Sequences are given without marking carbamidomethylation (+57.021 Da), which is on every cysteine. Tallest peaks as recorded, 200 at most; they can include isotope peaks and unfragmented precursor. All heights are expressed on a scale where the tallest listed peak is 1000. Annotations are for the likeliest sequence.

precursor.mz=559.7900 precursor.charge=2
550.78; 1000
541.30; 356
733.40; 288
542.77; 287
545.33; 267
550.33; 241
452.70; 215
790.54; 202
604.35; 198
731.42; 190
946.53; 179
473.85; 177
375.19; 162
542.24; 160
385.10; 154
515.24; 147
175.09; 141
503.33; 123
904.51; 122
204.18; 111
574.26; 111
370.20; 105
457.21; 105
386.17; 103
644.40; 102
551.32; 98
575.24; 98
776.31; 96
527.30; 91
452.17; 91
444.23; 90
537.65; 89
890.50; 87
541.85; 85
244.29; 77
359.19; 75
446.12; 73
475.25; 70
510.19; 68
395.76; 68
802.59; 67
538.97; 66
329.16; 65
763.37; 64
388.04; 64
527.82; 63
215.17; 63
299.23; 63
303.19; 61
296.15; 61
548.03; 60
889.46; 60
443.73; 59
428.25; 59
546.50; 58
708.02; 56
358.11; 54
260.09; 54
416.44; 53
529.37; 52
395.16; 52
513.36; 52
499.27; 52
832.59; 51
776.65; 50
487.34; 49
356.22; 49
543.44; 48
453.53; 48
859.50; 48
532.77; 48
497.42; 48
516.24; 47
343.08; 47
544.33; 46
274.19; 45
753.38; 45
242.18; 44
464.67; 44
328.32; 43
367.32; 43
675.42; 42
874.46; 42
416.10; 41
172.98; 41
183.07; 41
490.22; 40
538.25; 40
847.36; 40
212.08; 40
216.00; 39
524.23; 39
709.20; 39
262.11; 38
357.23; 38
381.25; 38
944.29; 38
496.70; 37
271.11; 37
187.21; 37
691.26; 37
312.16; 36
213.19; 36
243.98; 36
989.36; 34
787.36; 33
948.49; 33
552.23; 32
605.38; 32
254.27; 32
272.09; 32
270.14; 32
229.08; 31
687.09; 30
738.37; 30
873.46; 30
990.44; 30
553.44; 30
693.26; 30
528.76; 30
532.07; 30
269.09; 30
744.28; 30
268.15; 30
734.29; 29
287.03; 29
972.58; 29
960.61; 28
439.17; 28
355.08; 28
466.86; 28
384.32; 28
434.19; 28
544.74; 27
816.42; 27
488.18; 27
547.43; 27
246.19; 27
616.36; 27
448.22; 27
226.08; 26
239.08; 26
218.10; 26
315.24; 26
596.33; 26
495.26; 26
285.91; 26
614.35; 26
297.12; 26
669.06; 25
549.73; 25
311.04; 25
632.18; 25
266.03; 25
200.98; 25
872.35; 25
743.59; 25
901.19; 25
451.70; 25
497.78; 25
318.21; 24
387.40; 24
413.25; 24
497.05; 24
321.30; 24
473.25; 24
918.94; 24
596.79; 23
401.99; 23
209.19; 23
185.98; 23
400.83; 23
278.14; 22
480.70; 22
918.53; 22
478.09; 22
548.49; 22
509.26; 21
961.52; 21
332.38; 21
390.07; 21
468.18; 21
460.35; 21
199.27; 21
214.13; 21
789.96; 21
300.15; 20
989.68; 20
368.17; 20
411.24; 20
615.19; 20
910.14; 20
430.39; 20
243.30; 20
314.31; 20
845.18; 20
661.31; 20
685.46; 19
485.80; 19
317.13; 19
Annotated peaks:
m/z 175.09: y1
m/z 303.19: y2
m/z 545.33: y4
m/z 644.40: y5
m/z 731.42: y6
m/z 859.50: y8
m/z 946.53: y9
m/z 473.85: y9++
m/z 317.13: b4
m/z 475.25: b6
m/z 574.26: b7
m/z 816.42: b9
m/z 527.30: y4-H2O
m/z 242.18: b3-H2O
m/z 370.20: b5-H2O
m/z 457.21: b6-H2O
m/z 550.78: p-H2O++
m/z 546.50: y4 isotope
Peptide call: TASGASVEIQR (confidence 0.99)
Formula: C45H79N15O18 | Precursor error: -6.5 ppm | Explained intensity: 23% | Cleavages seen: 8 of 10 | From protein: K Homology domain-containing protein (AB1Y20_023539, A0AB34JE13) | Species: Prymnesium parvum | Observed mass: 1117.565 Da | Stretches of unproven order: T1-A2, E8-I9

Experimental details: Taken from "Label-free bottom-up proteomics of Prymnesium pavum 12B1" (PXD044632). The sample was sourced from Prymnesium parvum. Recorded for this sample: strain: 12B1; material: lyophilized cell pellet; extract: tryptic peptides (urea/SDS lysate). The enzyme used for digestion was trypsin. Instrument used: Orbitrap Fusion. Fragmentation used: CID. Fragment masses are of low resolution, good to about 0.5 m/z.